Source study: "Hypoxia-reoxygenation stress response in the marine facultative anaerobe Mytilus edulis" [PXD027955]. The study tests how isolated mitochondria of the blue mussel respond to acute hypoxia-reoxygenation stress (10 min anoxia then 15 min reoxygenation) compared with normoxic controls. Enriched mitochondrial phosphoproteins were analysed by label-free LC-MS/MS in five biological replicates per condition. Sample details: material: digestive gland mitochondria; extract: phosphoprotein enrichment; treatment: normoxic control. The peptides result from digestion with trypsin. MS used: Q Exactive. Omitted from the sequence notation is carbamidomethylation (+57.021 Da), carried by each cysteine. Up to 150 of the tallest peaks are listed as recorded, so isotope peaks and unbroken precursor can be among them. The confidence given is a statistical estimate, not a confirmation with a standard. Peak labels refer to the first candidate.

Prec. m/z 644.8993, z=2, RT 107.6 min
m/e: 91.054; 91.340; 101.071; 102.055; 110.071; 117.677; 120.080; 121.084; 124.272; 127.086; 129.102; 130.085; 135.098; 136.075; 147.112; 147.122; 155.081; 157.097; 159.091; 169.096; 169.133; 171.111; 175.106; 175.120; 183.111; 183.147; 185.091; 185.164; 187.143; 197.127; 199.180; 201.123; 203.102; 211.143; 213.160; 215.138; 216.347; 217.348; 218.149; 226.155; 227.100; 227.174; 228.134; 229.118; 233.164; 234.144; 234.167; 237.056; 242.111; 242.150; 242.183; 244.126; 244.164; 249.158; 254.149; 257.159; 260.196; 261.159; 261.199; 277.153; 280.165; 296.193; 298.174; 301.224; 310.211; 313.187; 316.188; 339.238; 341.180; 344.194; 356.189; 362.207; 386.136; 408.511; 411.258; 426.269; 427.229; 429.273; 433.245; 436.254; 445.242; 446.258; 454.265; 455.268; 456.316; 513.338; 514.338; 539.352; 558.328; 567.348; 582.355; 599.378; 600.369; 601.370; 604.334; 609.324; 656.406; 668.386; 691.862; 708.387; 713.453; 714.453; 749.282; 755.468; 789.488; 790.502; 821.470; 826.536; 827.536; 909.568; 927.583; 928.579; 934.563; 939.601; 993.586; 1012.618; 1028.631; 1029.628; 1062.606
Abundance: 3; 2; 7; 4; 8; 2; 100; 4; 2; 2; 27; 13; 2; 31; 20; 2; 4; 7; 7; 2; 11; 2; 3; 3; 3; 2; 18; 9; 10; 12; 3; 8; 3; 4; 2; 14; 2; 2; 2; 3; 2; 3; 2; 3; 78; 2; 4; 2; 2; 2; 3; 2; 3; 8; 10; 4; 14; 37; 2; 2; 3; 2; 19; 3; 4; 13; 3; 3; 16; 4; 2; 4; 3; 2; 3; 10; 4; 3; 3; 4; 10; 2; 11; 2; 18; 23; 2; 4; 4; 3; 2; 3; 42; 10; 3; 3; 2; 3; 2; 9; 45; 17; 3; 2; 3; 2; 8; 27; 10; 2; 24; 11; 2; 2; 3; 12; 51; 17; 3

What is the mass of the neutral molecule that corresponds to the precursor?
It comes to 1287.784 Da, via (m/z − 1.00728) × 2.

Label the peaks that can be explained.
120.080 imm. F | 121.084 imm. F 13C | 127.086 internal GP-CO | 129.102 y1-H2O+ | 130.085 y1-NH3+ | 147.112 y1+ | 155.081 internal GP | 169.133 internal PV-CO | 175.106 internal TT-CO | 183.111 internal LS-H2O | 185.091 internal TT-H2O | 185.164 internal VI-CO | 187.143 internal LT-CO | 197.127 internal PV | 199.180 internal LL-CO | 201.123 internal LS | 203.102 internal TT | 213.160 internal VI | 215.138 internal LT | 227.174 internal LL | 233.164 a2+ | 234.167 a2+ 13C | 242.111 internal SGP | 254.149 internal GPV | 260.196 y2+ | 261.159 b2+ | 261.199 y2+ 13C | 298.174 internal LTT-H2O | 310.211 internal PVI | 316.188 internal LTT | 341.180 internal SGPV | 344.194 b3-H2O+ | 362.207 b3+ | 445.242 b4-H2O+ | 456.316 y4+ | 513.338 y5+ | 514.338 y5+ 13C | 558.328 b5-H2O+ | 582.355 y6-H2O+ | 600.369 y6+ | 601.370 y6+ 13C | 713.453 y7+ | 714.453 y7+ 13C | 826.536 y8+ | 827.536 y8+ 13C | 909.568 y9-H2O+ | 927.583 y9+ | 928.579 y9+ 13C | 1028.631 y10+ | 1029.628 y10+ 13C

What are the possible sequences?
FLTTLLSGPVIK (prob. 99%)
Probably co-isolated: GAVGALLVYDIAK (2+, m/z 645.38): 218.149 y2+ | 228.134 b3+ | 356.189 b5+ | 446.258 y4+ | 609.324 y5+ | 708.387 y6+ | 821.470 y7+ | 934.563 y8+